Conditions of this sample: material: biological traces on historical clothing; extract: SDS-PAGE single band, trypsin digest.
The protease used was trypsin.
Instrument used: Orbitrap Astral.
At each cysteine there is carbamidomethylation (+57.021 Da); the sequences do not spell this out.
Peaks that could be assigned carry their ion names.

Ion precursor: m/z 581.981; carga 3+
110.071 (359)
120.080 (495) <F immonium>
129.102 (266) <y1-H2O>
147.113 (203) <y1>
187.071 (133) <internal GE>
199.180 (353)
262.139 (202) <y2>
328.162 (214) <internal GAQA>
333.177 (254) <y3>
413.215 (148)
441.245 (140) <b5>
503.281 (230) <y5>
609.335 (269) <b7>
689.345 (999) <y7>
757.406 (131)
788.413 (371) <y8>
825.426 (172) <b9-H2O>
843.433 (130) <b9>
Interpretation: IGAQAPAFSLVGEGLADK (near certain, 99%)
PTMs: none; Monoisotopic mass: 1742.9203 Da; Cleavages seen: 9 of 17; Residues the ladder does not order: I1-A5, P6-A7, F8-S9, G12-E13, G14-L15